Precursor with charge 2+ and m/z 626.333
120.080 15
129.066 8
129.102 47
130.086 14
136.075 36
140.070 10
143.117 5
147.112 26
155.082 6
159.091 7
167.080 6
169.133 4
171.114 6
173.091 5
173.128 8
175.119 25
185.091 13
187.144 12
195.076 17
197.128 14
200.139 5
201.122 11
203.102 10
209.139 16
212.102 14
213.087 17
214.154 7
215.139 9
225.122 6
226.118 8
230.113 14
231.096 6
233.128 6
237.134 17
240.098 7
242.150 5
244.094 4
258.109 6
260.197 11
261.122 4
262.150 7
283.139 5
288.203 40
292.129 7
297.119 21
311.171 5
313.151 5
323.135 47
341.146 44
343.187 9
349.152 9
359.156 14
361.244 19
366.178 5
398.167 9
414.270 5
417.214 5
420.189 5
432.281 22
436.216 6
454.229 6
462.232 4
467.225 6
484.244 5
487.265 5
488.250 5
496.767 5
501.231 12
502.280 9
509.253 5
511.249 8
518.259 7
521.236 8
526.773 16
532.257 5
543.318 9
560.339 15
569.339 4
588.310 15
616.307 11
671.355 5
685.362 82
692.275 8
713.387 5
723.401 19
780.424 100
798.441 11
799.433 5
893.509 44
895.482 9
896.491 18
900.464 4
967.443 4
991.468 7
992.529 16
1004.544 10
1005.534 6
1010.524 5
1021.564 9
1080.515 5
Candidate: ETQLGYQATLK (confidence 0.99)
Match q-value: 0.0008; Precursor neutral mass: 1250.651 Da
Fragment assignments: {"y1-18": 129.102, "y1-17": 130.086, "immonium Y": 136.075, "y1": 147.112, "a2": 203.102, "b2-18": 213.087, "b2": 231.096, "y2": 260.197, "b3-18": 341.146, "internal-GYQ": 349.152, "b3": 359.156, "y3": 361.244, "y4-18": 414.270, "internal-GYQA": 420.189, "y4": 432.281, "b4-18": 454.229, "internal-QLGY": 462.232, "y9-18^2": 502.280, "b5-18": 511.249, "y5-17": 543.318, "y5": 560.339, "y6": 723.401, "y7": 780.424, "y8": 893.509, "y9-17": 1004.544, "y9": 1021.564}

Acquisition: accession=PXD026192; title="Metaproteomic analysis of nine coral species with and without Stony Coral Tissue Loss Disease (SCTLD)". Sample details: organism: Dichocoenia stokesii; material: coral nubbin (tissue with skeleton). Proteins were digested with trypsin. Acquisition was done on Orbitrap Fusion Lumos.